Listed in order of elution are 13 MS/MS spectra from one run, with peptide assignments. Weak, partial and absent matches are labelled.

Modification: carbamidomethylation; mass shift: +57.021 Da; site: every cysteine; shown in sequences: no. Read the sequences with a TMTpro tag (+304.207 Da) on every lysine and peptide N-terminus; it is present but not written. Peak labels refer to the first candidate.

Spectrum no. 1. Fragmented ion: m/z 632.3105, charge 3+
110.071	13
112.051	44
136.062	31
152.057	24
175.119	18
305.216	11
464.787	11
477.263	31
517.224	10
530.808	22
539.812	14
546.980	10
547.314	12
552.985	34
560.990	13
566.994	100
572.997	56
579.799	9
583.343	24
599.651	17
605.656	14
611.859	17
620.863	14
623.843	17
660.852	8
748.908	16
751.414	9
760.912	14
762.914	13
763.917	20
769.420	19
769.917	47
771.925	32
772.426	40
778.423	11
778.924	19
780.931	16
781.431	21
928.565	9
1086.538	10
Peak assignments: 175.119 (y_1), 928.565 (y_5), 464.787 (y_5²⁺), 477.263 (b_2), 660.852 (y_8-H3PO4²⁺), 599.651 (precursor-H3PO4³⁺), 110.071 (imm H), 305.216 (cleaved tag)
Interpretation: GDS[+79.9663]RS[+79.9663]PSHKR
Conf.: 90%
PTMs: phosphorylation on S3 and phosphorylation on S5; Elemental formula: C60[13C]14H127N21[15N]4O28P2; Bond coverage: 3 of 9; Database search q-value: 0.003; Protein match: Serine/arginine repetitive matrix protein 2 (SRRM2, Q9UQ35); Location: 2725-2734

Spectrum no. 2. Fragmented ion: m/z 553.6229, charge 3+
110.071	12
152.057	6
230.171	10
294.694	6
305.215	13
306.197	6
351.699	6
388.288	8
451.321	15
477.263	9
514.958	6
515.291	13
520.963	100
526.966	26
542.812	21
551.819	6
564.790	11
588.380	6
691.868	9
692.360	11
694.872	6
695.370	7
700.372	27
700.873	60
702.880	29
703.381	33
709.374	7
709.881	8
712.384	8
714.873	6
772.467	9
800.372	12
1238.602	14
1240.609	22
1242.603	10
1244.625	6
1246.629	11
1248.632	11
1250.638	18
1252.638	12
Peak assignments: 451.321 (y_1), 588.380 (y_2), 294.694 (y_2²⁺), 772.467 (y_4), 477.263 (b_2), 800.372 (b_4), 542.812 (y_7-H3PO4²⁺), 351.699 (b_4-H3PO4²⁺), 520.963 (precursor-H3PO4³⁺), 110.071 (imm H), 305.215 (cleaved tag)
Interpretation: GDS[+79.9663]RSPSHK
Conf.: 65%
Lower-ranked matches: GDSRS[+79.9663]PSHK 35%
The fragments leave the site open.
Protein match: Serine/arginine repetitive matrix protein 2 (SRRM2, Q9UQ35); Location: 2725-2733

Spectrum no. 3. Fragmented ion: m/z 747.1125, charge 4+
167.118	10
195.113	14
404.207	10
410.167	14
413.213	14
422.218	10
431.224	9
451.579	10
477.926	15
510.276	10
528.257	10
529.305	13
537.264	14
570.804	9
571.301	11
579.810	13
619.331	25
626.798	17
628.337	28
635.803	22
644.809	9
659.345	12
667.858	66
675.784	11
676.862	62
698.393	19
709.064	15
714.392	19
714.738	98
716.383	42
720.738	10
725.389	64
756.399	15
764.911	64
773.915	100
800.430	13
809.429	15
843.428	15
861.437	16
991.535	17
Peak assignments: 529.305 (b_2), 861.437 (b_6), 431.224 (b_6²⁺), 537.264 (b_8²⁺), 644.809 (b_10²⁺), 570.804 (y_10-H3PO4²⁺), 619.331 (y_11-H3PO4²⁺), 667.858 (y_12-H3PO4²⁺), 716.383 (y_13-H3PO4²⁺), 764.911 (y_14-H3PO4²⁺), 800.430 (y_15-H3PO4²⁺), 756.399 (b_5-H2O), 843.428 (b_6-H2O), 422.218 (b_6-H2O²⁺), 528.257 (b_8-H2O²⁺), 635.803 (b_10-H2O²⁺), 571.301 (y_10-H3PO4²⁺ M+1)
Interpretation: SHSGTSPDNTAPPPPPPRPQPSHS[+79.9663]R
Conf.: 30%
Lower-ranked matches: SHSGTSPDNTAPPPPPPRPQPS[+79.9663]HSR 30%; SHSGTSPDNT[+79.9663]APPPPPPRPQPSHSR 15%; SHSGTS[+79.9663]PDNTAPPPPPPRPQPSHSR 5%; other 20%
The fragments leave the site open.

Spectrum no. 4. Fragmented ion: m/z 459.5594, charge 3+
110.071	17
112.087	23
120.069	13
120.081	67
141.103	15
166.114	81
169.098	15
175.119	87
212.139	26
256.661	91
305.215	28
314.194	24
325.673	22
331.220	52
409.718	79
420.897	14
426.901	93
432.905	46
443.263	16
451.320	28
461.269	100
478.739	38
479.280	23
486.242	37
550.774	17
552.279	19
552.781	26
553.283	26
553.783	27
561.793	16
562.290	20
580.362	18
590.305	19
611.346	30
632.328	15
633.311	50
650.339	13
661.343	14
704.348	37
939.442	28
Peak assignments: 175.119 (y_1), 331.220 (y_2), 166.114 (y_2²⁺), 650.339 (y_5), 325.673 (y_5²⁺), 409.718 (y_7²⁺), 314.194 (y_2-NH3), 486.242 (y_4-NH3), 632.328 (y_5-H2O), 633.311 (y_5-NH3), 704.348 (y_6-NH3), 461.269 (b_2-H3PO4), 426.901 (precursor-H3PO4³⁺), 141.103 (internal PA-CO), 169.098 (internal PA), 112.087 (imm R-NH3), 120.081 (imm F), 305.215 (cleaved tag)
Interpretation: SS[+79.9663]PAFGDRR
Conf.: 80%
Lower-ranked matches: S[+79.9663]SPAFGDRR 15%
The fragments leave the site open.
Protein match: Delta-aminolevulinic acid dehydratase (ALAD, P13716); Location: 214-222

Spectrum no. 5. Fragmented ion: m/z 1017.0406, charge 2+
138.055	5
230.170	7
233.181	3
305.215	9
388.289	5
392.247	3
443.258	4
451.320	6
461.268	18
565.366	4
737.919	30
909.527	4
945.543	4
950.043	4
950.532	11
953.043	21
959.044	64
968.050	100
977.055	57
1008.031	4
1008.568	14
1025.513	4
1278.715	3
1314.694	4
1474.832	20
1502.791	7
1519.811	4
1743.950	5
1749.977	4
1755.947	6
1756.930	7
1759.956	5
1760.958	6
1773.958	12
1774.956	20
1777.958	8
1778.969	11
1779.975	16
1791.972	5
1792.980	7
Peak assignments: 451.320 (y_1), 565.366 (y_2), 1008.568 (y_7), 1278.715 (y_9), 1474.832 (y_11), 737.919 (y_11²⁺), 392.247 (b_1), 1025.513 (b_6), 461.268 (b_2-H3PO4), 968.050 (precursor-H3PO4²⁺), 1008.031 (precursor-H2O²⁺), 305.215 (cleaved tag)
Interpretation: SS[+79.9663]PVNRPSSATNK
Conf.: 99%
PTMs: phosphorylation on S2; Elemental formula: C70[13C]14H144N21[15N]4O30P; Bond coverage: 6 of 12; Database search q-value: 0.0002; Protein match: E1A-binding protein p400 (EP400, Q96L91); Location: 721-733

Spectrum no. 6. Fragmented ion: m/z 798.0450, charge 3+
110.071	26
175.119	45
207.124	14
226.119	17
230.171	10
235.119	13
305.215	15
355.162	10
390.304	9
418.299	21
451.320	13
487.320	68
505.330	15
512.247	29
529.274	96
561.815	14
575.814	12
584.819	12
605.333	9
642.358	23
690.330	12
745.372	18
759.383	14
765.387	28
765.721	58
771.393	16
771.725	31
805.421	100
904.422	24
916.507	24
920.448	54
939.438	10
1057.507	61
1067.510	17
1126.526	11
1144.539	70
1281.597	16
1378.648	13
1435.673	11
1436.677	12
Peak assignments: 175.119 (y_1), 529.274 (y_4), 642.358 (y_5), 805.421 (y_6), 920.448 (y_7), 1057.507 (y_8), 1144.539 (y_9), 1281.597 (y_10), 1378.648 (y_11), 1435.673 (y_12), 904.422 (y_16²⁺), 418.299 (b_1), 512.247 (y_4-NH3), 1126.526 (y_9-H2O), 487.320 (b_2-H3PO4), 916.507 (b_7-H3PO4), 575.814 (b_9-H3PO4²⁺), 745.372 (b_12-H3PO4²⁺), 390.304 (a_1), 765.387 (precursor-H3PO4³⁺), 207.124 (internal PH-CO), 226.119 (internal PQ), 235.119 (internal PH), 355.162 (internal PQE), 110.071 (imm H), 305.215 (cleaved tag), 765.721 (precursor-H3PO4³⁺ M+1), 1436.677 (y_12 M+1)
Interpretation: LS[+79.9663]PSTSGPHSHDYLPQER
Conf.: 75%
Lower-ranked matches: LSPS[+79.9663]TSGPHSHDYLPQER 15%; LSPSTS[+79.9663]GPHSHDYLPQER 5%
The fragments leave the site open.
Protein match: Helicase MOV-10 (MOV10, Q9HCE1); Location: 968-985

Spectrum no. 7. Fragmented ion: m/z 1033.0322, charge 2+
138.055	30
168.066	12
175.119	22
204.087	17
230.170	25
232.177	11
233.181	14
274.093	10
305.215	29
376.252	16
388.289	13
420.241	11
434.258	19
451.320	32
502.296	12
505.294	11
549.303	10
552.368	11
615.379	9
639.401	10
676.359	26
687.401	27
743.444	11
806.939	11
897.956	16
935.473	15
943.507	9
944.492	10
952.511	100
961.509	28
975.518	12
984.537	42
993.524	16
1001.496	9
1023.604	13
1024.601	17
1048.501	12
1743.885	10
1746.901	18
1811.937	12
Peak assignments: 451.320 (y_1), 552.368 (y_2), 639.401 (y_3), 1023.604 (y_7), 434.258 (b_1), 505.294 (b_2), 687.401 (b_4-H3PO4), 944.492 (b_6-H3PO4), 305.215 (cleaved tag)
Interpretation: EALS[+79.9663]PCPSTVSTK
Conf.: 99%
PTMs: phosphorylation on S4; Elemental formula: C73[13C]14H148N17[15N]4O31PS; Bond coverage: 6 of 12; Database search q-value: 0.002; Protein match: Calmodulin-regulated spectrin-associated protein 2 (CAMSAP2, Q08AD1); Location: 670-682

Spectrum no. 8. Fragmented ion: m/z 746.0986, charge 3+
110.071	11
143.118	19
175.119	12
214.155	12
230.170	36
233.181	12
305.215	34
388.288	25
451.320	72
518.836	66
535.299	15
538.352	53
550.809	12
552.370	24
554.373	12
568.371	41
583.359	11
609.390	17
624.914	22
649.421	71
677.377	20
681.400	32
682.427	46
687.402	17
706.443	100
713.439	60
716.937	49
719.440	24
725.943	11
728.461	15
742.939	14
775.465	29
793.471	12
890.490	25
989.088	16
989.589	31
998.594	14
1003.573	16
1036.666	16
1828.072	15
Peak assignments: 451.320 (y_1), 538.352 (y_2), 609.390 (y_3), 706.443 (y_4), 1036.666 (b_4), 518.836 (b_4²⁺), 568.371 (b_5²⁺), 624.914 (b_6²⁺), 682.427 (b_7²⁺), 775.465 (y_5-H3PO4), 890.490 (y_6-H3PO4), 1003.573 (y_7-H3PO4), 716.937 (b_8-H3PO4²⁺), 713.439 (precursor-H3PO4³⁺), 305.215 (cleaved tag)
Interpretation: GKIEVLDS[+79.9663]PASK
Conf.: 99%
PTMs: phosphorylation on S8; Elemental formula: C78[13C]21H170N17[15N]6O31P; Bond coverage: 8 of 11; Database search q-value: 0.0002; Protein match: NOP protein chaperone 1 (NOPCHAP1, Q8N5I9); Location: 171-182

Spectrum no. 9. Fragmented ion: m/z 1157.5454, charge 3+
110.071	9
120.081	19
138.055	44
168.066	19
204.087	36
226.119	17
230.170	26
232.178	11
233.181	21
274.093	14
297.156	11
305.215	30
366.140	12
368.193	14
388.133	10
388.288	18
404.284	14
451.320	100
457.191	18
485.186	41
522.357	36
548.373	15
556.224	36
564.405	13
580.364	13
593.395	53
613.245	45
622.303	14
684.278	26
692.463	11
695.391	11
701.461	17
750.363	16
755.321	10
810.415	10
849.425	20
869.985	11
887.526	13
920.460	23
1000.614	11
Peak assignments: 451.320 (y_1), 564.405 (y_2), 701.461 (y_3), 887.526 (y_5), 1000.614 (y_6), 869.985 (y_13²⁺), 622.303 (b_3), 750.363 (b_4), 849.425 (b_5), 920.460 (b_6), 110.071 (imm H), 305.215 (cleaved tag)
Interpretation: DSDQVAQSDGEES[+79.9663]PAAEEQLLGEHIK
Conf.: 50%
Lower-ranked matches: DSDQVAQS[+79.9663]DGEESPAAEEQLLGEHIK 40%
The fragments leave the site open.
Protein match: Protein transport protein Sec31A (SEC31A, O94979); Location: 520-545

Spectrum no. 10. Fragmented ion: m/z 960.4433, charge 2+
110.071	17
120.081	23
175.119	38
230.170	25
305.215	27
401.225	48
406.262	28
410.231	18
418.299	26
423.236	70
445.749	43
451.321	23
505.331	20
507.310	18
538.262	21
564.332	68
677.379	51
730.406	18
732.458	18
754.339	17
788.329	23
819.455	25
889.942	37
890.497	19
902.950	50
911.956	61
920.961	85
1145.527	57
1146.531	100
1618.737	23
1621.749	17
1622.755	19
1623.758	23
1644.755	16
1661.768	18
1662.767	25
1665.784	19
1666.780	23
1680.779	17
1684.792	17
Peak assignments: 175.119 (y_1), 423.236 (y_3), 538.262 (y_4), 754.339 (y_6), 1145.527 (y_9), 406.262 (b_1), 507.310 (b_2), 677.379 (b_4-H3PO4), 120.081 (imm F), 305.215 (cleaved tag)
Interpretation: TTTS[+79.9663]PFFSEDTFR
Conf.: 85%
Lower-ranked matches: TTT[+79.9663]SPFFSEDTFR 10%
The fragments leave the site open.
PTMs: phosphorylation on S4; Elemental formula: C77[13C]7H124N17[15N]2O30P; Bond coverage: 7 of 12; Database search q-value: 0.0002; Protein match: Zinc finger protein 827 (ZNF827, Q17R98); Location: 757-769

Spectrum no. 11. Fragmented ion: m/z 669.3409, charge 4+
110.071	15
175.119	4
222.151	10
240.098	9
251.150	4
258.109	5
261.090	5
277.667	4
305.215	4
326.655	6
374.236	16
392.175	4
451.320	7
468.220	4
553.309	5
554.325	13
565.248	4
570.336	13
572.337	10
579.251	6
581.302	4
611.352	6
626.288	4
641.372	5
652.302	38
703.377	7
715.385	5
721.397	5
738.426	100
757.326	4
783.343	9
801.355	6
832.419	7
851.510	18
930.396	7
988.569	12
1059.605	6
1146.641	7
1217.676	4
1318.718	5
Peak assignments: 175.119 (y_1), 570.336 (y_6), 641.372 (y_7), 738.426 (y_8), 851.510 (y_9), 988.569 (y_10), 1059.605 (y_11), 1146.641 (y_12), 1217.676 (y_13), 1318.718 (y_14), 801.355 (b_4), 930.396 (b_5), 553.309 (y_6-NH3), 721.397 (y_8-NH3), 715.385 (y_15-NH3²⁺), 572.337 (b_3-H3PO4), 652.302 (b_3-H2O), 703.377 (b_4-H3PO4), 783.343 (b_4-H2O), 832.419 (b_5-H3PO4), 240.098 (internal EQ-H2O), 251.150 (internal HL), 258.109 (internal EQ), 261.090 (internal ME), 110.071 (imm H), 305.215 (cleaved tag)
Interpretation: S[+79.9663]PTMEQAVQTASAHLPAPAAVGR
Conf.: 99%
PTMs: phosphorylation on S1; Elemental formula: C105[13C]7H186N31[15N]2O38PS; Bond coverage: 12 of 22; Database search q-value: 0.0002; Protein match: Protein LSM14 homolog A (LSM14A, Q8ND56); Location: 192-214

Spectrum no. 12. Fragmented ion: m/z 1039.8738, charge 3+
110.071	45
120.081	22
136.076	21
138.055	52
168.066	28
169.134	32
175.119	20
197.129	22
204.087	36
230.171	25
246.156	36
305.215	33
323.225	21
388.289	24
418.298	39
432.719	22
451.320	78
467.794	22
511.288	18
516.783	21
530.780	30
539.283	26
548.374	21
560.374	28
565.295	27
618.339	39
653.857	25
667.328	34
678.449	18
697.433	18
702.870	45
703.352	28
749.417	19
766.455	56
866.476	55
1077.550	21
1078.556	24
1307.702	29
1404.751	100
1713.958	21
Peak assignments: 175.119 (y_1), 246.156 (y_2), 866.476 (y_8), 1307.702 (y_13), 1404.751 (y_14), 1713.958 (y_17), 560.374 (b_3), 697.433 (b_4), 432.719 (b_5²⁺), 530.780 (b_7²⁺), 667.328 (b_10²⁺), 766.455 (b_5-H3PO4), 565.295 (b_8-H2O²⁺), 618.339 (b_10-H3PO4²⁺), 653.857 (b_11-H3PO4²⁺), 169.134 (internal PV-CO), 197.129 (internal PV), 539.283 (internal PPSSGL), 110.071 (imm H), 305.215 (cleaved tag)
Interpretation: AALHS[+79.9663]PVSEGAPVIPPSSGLPLPTPDAR
Conf.: 90%
PTMs: phosphorylation on S5; Elemental formula: C130[13C]7H223N34[15N]2O44P; Bond coverage: 11 of 27; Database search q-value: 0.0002; Protein match: Sphingosine kinase 2 (SPHK2, Q9NRA0); Location: 480-507

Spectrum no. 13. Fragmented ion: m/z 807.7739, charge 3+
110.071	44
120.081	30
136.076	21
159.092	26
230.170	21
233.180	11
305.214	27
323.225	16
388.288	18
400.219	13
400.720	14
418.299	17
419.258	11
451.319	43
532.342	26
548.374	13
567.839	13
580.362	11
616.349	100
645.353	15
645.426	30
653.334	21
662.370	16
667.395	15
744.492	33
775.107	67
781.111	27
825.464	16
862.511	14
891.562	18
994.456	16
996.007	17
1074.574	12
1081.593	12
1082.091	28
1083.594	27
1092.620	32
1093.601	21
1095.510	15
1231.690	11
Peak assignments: 451.319 (y_1), 580.362 (y_2), 667.395 (y_3), 825.464 (y_5), 1092.620 (y_8), 418.299 (b_1), 862.511 (b_5-NH3), 1231.690 (b_8-H3PO4), 616.349 (b_8-H3PO4²⁺), 548.374 (a_3), 775.107 (precursor-H3PO4³⁺), 120.081 (imm F), 159.092 (imm W), 305.214 (cleaved tag)
Interpretation: LSAFRPWS[+79.9663]PAVSASEK
Conf.: 90%
PTMs: phosphorylation on S8; Elemental formula: C95[13C]14H172N23[15N]4O32P; Bond coverage: 6 of 15; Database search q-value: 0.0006; Protein match: Ski oncogene (SKI, P12755); Location: 376-391
Apparently also in the isolation window: NIIVFYGSQTGTAEEFANR [z=3] - 532.342 (b_2), 645.426 (b_3), 744.492 (b_4), 891.562 (b_5), 994.456 (y_9), 1095.510 (y_10)

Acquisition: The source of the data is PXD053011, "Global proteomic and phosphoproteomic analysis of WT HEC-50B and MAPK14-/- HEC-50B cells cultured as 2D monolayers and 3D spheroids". Species sampled: Homo sapiens. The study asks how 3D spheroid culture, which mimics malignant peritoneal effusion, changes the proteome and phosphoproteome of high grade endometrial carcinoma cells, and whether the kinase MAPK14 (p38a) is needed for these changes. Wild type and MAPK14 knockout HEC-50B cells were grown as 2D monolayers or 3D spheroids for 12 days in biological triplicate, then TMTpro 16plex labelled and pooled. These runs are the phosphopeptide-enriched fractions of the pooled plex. Sample conditions: strain: HEC-50B; material: cells; time: 12 days culture; extract: phosphopeptides (Fe-NTA enrichment); mixed conditions: wild type and MAPK14 knockout, 2D monolayer and 3D spheroid; fraction: 3. Proteolysis: trypsin. For these measurements the instrument was Orbitrap Exploris 480 and fragmentation was done by HCD.